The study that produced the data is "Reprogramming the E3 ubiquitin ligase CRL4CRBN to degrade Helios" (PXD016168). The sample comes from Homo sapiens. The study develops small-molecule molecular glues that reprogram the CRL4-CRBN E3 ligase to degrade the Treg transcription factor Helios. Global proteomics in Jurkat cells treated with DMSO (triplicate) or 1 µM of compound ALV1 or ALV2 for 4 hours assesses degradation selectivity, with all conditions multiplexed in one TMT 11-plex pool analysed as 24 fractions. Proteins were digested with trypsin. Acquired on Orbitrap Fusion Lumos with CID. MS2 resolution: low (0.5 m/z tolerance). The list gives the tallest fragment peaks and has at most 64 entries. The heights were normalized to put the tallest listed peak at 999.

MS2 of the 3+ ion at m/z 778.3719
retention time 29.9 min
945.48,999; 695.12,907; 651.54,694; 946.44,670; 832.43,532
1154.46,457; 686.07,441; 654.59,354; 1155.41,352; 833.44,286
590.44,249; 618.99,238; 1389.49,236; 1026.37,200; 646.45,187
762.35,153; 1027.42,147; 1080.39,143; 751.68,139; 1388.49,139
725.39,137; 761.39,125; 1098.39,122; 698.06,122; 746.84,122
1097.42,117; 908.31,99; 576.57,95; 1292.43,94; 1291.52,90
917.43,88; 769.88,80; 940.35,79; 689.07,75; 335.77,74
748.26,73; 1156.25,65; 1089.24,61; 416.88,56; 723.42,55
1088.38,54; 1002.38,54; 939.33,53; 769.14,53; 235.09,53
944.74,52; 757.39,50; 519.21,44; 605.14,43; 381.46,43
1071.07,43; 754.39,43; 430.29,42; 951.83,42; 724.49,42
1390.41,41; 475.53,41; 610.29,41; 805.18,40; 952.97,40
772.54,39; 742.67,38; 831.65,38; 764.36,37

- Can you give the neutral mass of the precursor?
  Subtract 1.00728 from the m/z and multiply the result by 3: 2332.094 Da.

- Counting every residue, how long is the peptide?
  The peptide has 20 residues.

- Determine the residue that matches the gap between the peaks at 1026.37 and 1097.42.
  The observed gap, 71.05, agrees with the residue mass of alanine (A), 71.04.

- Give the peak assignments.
  - y4, 519.21
- y7, 939.33
- y8, 1026.37
- y9, 1097.42
- y10, 1154.46
- y11, 1291.52
- y11^2+, 646.45
- y12, 1388.49
- y12^2+, 695.12
- y13^2+, 751.68
- y19^2+, 1002.38
- b2, 430.29
- b6, 761.39
- b7, 832.43
- b8, 945.48
- b10^2+, 590.44
- b11^2+, 618.99
- b12^2+, 654.59
- b13^2+, 698.06
- b16^2+, 908.31
- y6-17, 762.35
- b19-18^2+, 1071.07
- a8, 917.43
- y9-17 or b19^2+, 1080.39
- b7 13C, 833.44
- b8 13C, 946.44
- y8 13C, 1027.42
- y10 13C, 1155.41

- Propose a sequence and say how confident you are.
  [+229.1629]-TVGGC[+57.0215]GALPHGASC[+57.0215]PYSQER
Conf.: 99%

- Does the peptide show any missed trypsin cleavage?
  No missed sites.

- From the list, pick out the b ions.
  b2, b6, b7, b8, b10, b11, b12, b13 and b16.

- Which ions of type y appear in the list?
  y4, y7, y8, y9, y10, y11, y12, y13 and y19.